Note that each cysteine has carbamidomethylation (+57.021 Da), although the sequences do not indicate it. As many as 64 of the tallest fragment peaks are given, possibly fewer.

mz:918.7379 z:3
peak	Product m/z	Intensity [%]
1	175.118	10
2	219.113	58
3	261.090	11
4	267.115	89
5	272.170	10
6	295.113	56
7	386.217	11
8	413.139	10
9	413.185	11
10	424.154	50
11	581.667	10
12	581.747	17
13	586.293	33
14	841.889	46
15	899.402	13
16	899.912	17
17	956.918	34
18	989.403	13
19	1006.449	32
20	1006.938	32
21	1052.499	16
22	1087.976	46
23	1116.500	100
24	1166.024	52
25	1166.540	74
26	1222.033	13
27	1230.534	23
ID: YMEVGYVDDTEFVRFDSDAENPR (prob. 99%)
PTMs: none
Molecular formula: C120H172N30O43S
Monoisotopic mass: 2753.1915 Da
Error: +0.1 ppm
Explained intensity: 71%
Precursor neutral mass: 2753.192 Da
Fragment assignments: 1116.500 is y19++ | 267.115 is a2 | 295.113 is b2 | 1166.024 is y20++ | 424.154 is b3 | 1087.976 is y18++ | 841.889 is y14++ | 956.918 is y16++ | 586.293 is y5 | 1006.449 is y17++ | 1230.534 is y21++ | 1222.033 is y21-NH3++ | 899.402 is y15++ | 261.090 is internal ME | 386.217 is y3 | 175.118 is y1 | 272.170 is y2

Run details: Biological source: Mus musculus. Conditions of this sample: strain: conditionally immortalized mouse podocyte line; material: differentiated podocytes (cultured cells); treatment: dasatinib; dose: 2 µM; time: 1 h treatment; extract: phosphotyrosine immunoprecipitation, in-gel trypsin digest. Cleavage enzyme: trypsin. Recorded on Q Exactive.